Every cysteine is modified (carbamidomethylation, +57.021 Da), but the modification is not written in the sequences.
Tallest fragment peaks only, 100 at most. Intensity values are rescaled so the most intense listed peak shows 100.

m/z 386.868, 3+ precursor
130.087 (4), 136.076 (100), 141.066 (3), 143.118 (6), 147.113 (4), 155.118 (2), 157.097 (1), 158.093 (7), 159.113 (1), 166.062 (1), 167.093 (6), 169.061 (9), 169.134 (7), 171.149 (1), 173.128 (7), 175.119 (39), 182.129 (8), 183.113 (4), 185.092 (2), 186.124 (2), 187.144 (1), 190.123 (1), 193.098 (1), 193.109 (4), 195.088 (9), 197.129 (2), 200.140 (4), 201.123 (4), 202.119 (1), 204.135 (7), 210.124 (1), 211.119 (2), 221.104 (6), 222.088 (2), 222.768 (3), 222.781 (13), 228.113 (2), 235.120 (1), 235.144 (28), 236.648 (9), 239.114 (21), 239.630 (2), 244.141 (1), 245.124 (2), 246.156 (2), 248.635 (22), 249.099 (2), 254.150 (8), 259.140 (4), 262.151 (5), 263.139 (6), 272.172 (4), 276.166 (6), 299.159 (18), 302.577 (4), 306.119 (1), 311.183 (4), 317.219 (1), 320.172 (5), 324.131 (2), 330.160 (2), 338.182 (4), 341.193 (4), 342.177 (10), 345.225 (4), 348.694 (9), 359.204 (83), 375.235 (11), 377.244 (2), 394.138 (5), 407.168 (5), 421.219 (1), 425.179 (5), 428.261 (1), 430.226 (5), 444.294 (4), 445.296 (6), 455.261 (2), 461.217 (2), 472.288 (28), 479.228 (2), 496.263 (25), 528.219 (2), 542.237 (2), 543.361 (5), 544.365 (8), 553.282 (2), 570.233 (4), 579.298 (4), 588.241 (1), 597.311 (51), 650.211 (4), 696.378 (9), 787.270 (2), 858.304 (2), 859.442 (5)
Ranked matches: {"EGIYVTHPSR": "99%"}
PTMs: none
Chemical formula: C51H79N15O16
Matched intensity: 66%
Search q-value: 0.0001
Protein: DEX1 C-terminal domain-containing protein (KK1_039094, A0A151RAR8)
Neutral mass: 1157.582 Da
Annotated peaks:
m/z 136.076: immonium Y
m/z 157.097: int(PS-CO)
m/z 158.093: y1-NH3
m/z 169.061: b2-H2O
m/z 173.128: int(VT-CO)
m/z 175.119: y1
m/z 183.113: int(VT-H2O)
m/z 185.092: int(PS)
m/z 201.123: int(VT)
m/z 211.119: int(TH-CO)
m/z 221.104: int(TH-H2O)
m/z 235.120: int(HP)
m/z 235.144: int(YV-CO)
m/z 239.114: int(TH)
m/z 239.630: y4-H2O^2
m/z 244.141: y2-H2O
m/z 245.124: y2-NH3
m/z 248.635: y4^2
m/z 262.151: y2
m/z 263.139: int(YV)
m/z 299.159: y5^2
m/z 320.172: int(VTH-H2O)
m/z 338.182: int(VTH)
m/z 341.193: y3-H2O
m/z 342.177: y3-NH3
m/z 348.694: y6^2
m/z 359.204: y3
m/z 421.219: y7-H2O^2
m/z 430.226: y7^2
m/z 496.263: y4
m/z 579.298: y5-H2O
m/z 597.311: y5
m/z 696.378: y6
m/z 859.442: y7

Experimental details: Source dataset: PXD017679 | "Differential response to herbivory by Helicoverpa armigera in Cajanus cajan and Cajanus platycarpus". Derived from Cajanus cajan. Experimental condition: material: leaf. Digestion: trypsin. MS instrument: Q Exactive HF.